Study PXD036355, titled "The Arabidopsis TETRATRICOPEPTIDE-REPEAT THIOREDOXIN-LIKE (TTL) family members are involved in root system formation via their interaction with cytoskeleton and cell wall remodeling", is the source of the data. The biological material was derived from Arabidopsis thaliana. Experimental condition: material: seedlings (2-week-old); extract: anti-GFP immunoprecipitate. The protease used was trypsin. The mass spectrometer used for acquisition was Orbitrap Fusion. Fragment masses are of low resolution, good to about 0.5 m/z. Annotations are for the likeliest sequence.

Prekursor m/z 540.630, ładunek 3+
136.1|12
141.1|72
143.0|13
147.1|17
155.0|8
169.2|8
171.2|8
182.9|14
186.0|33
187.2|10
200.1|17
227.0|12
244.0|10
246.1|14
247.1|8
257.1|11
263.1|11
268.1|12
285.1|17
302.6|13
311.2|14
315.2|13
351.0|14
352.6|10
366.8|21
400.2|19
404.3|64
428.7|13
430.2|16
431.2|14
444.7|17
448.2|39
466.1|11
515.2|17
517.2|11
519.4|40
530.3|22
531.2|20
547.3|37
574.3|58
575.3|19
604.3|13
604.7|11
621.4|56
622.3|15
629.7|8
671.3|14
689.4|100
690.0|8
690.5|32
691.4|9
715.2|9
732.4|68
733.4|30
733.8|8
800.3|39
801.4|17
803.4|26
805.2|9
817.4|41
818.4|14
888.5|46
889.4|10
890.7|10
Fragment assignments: 147.1 is y1 +K, 246.1 is y2 +V, 404.3 is y4 +SA, 517.2 is y5 +I, 574.3 is y6 +G, 689.4 is y7 +D, 817.4 is y8 +Q, 888.5 is y9 +A, 444.7 is y9++, 186.0 is b1 +[Carbamidomethyl]-K, 143.0 is b2++ +V, 448.2 is b3 +Y, 547.3 is b4 +V, 604.3 is b5 +G, 302.6 is b5++, 732.4 is b6 +Q, 366.8 is b6++, 803.4 is b7 +A, 268.1 is b2-NH3, 430.2 is b3-H2O, 530.3 is b4-NH3, 519.4 is a4, 136.1 is imm Y, 575.3 is y6 iso1, 733.4 is b6 iso1, 818.4 is y8 iso1, 889.4 is y9 iso1
Best candidate: [Carbamidomethyl]-KVYVGQAQDGISAVK, probability 0.75 or K[Carbamidomethyl]VYVGQAQDGISAVK, probability 0.15
Neutral mass: 1618.868 Da